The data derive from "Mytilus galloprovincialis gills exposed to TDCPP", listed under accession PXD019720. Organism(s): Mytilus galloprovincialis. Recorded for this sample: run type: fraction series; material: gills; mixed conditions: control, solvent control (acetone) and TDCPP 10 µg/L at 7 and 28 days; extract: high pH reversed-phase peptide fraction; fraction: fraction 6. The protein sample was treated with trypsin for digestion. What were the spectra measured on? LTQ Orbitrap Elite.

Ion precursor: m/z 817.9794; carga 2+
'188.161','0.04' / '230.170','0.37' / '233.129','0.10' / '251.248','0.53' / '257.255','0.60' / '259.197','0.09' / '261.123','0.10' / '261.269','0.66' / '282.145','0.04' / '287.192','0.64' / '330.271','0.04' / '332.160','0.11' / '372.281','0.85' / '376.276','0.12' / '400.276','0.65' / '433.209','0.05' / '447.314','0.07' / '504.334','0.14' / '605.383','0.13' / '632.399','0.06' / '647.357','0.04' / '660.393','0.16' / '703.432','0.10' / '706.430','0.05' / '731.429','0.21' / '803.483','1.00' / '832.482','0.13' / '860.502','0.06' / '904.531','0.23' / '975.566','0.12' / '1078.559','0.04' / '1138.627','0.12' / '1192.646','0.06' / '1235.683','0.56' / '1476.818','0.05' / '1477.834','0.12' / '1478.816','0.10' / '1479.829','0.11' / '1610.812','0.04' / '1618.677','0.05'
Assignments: whole tag (230.170) | int. PY-CO (233.129) | a1 (259.197) | int. PY (261.123) | b1 (287.192) | int. PYA (332.160) | a2 (372.281) | y1 (376.276) | b2 (400.276) | int. PYAT (433.209) | y2 (447.314) | y3 (504.334) | y4 (605.383) | a4 (632.399) | b4 (660.393) | a5 (703.432) | y5 (706.430) | b5 (731.429) | y6 (803.483) | b6 (832.482) | y7 (904.531) | y8 (975.566) | y9 (1138.627) | y10 (1235.683)
Best hit: [+229.1629]-GIPYATPTTGAK[+229.1629] (prob. 99%)
Calculated monoisotopic mass: 1633.9445 Da; Error: -0.2 ppm; Matched intensity: 71%; Backbone bonds with an ion: 11 of 11; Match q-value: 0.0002; Taxon: Mytilus galloprovincialis; Neutral mass: 1633.944 Da; Stretches of unproven order: none